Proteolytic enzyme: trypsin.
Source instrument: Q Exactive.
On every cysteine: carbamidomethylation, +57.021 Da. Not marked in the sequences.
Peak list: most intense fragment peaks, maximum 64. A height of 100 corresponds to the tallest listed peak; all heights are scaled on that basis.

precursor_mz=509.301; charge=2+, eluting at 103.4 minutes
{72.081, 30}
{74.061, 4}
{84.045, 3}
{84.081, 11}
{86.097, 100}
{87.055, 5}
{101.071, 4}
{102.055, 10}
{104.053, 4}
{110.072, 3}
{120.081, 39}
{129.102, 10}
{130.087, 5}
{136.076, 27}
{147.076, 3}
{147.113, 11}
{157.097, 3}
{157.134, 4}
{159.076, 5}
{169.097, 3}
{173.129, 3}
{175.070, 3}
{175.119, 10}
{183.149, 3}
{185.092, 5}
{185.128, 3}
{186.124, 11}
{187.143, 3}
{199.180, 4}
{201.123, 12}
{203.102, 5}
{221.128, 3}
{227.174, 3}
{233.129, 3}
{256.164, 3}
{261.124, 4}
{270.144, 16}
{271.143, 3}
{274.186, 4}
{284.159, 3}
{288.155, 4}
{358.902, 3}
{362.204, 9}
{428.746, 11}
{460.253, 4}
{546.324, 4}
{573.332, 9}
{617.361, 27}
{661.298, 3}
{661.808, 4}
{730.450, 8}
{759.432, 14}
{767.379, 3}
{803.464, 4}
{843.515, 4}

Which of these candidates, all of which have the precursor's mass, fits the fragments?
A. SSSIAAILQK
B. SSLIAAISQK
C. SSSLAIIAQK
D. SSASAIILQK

SSLIAAISQK, labeled B.

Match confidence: 0.99
Fragment assignments: 84.05 [Q-NH3 immonium] | 84.08 [K-NH3 immonium] | 86.10 [L/I immonium] | 101.07 [Q immonium] | 129.10 [y1-H2O] | 130.09 [y1-NH3] | 147.08 [a2] | 147.11 [y1] | 175.07 [b2] | 256.16 [int. IAA] | 270.14 [b3-H2O] | 288.16 [b3] | 362.20 [y3] | 546.32 [y5] | 617.36 [y6] | 730.45 [y7]